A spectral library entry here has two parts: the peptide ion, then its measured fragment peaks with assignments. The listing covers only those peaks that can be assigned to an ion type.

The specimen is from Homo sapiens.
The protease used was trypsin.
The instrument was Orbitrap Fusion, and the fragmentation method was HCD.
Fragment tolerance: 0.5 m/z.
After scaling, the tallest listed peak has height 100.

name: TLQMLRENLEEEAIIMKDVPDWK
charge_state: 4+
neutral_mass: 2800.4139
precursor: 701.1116
data:
- [129.01, 11.2, "y1-H2O+"]
- [147.10, 10.6, "y1+"]
- [159.02, 10.1, "W immonium"]
- [187.16, 100.0, "a2+"]
- [215.10, 21.0, "b2+"]
- [316.15, 5.6, "y2-NH3+"]
- [333.21, 39.3, "y2+"]
- [343.22, 8.9, "b3+"]
- [545.25, 12.8, "y4+"]
- [715.39, 13.2, "a6+"]
- [759.40, 8.4, "y6+"]
- [787.58, 8.3, "y13++"]
- [820.74, 20.6, "y20+++"]
- [863.56, 43.8, "y21+++"]
- [887.38, 10.5, "y7+"]
- [908.57, 4.8, "y15++"]
- [986.45, 5.2, "b8+"]
- [1018.44, 11.5, "y8+"]
- [1019.48, 6.4, "y8+ M+1"]
- [1131.48, 10.6, "y9+"]
- [1132.52, 7.9, "y9+ M+1"]
Est. probability: 0.99

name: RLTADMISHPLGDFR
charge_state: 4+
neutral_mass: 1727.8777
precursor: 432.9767
data:
- [270.38, 11.1, "b2+ or b5-H2O++"]
- [322.33, 87.5, "y2+"]
- [371.35, 22.2, "b3+"]
- [414.40, 17.9, "a4+"]
- [421.48, 11.4, "y7++"]
- [442.36, 23.5, "b4+"]
- [557.37, 80.7, "b5+"]
- [558.32, 25.4, "b5+ M+1"]
- [607.36, 12.7, "y5+"]
- [608.35, 5.2, "y5+ M+1"]
- [687.39, 5.6, "y6-NH3+"]
- [688.40, 13.7, "b6+"]
- [704.41, 100.0, "y6+"]
- [705.37, 47.0, "y6+ M+1"]
- [841.41, 4.7, "y7+"]
- [842.42, 2.0, "y7+ M+1"]
- [928.47, 6.7, "y8+"]
- [929.44, 3.7, "y8+ M+1"]
Est. probability: 0.99